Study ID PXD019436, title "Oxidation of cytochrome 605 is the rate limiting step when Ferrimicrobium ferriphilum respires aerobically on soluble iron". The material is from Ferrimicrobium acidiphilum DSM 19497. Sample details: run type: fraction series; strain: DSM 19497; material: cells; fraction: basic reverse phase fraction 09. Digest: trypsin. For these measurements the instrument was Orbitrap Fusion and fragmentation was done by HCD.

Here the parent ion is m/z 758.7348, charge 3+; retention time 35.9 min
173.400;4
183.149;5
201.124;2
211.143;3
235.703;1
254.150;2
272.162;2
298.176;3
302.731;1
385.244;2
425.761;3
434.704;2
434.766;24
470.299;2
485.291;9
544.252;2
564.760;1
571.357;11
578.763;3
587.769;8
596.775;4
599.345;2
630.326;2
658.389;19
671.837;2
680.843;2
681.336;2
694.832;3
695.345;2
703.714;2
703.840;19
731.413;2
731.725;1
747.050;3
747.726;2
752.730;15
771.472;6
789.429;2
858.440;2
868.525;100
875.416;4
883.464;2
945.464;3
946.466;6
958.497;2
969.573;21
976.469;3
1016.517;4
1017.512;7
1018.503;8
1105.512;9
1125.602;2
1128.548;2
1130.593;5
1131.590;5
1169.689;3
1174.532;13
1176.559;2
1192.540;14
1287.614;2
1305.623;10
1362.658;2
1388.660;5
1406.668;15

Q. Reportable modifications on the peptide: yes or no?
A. Yes. Reportable: oxidation on M6.

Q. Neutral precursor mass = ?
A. 2273.183 Da [(m/z − 1.00728) × 3].

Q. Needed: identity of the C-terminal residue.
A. Arginine (R).

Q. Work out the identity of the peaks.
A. 571.357 = y5 | 658.389 = y6 | 771.472 = y7 | 868.525 = y8 | 434.766 = y8^2+ | 969.573 = y9 | 485.291 = y9^2+ | 1169.689 = y11 | 470.299 = b4 | 599.345 = b5 | 875.416 = b7 | 976.469 = b8 | 1105.512 = b9 | 1192.540 = b10 | 596.775 = b10^2+ | 1305.623 = b11 | 1406.668 = b12 | 703.840 = b12^2+ | 425.761 = y8-H2O^2+ | 544.252 = b9-H2O^2+ | 1128.548 = b10-CH4SO | 1174.532 = b10-H2O | 587.769 = b10-H2O^2+ | 1287.614 = b11-H2O | 1388.660 = b12-H2O | 694.832 = b12-H2O^2+ | 752.730 = p-H2O^3+ | 183.149 = internal-PI-CO | 201.124 = internal-SL | 211.143 = internal-PI | 298.176 = internal-PIS

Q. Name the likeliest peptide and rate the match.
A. {"KIDIEM[Oxidation]ETESLTPISPLSVR": "very high"}

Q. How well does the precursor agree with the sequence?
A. By calculation the m/z is 758.7348, which means an error of 0.0 ppm.

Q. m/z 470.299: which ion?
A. The peak at m/z 470.299 is assigned to b4, which represents the first 4 residues (KIDI), charge 1+.

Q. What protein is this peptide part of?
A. NAD dependent epimerase/dehydratase family protein (FEAC_10160, A0A0D8FYD1), residues 10 to 29.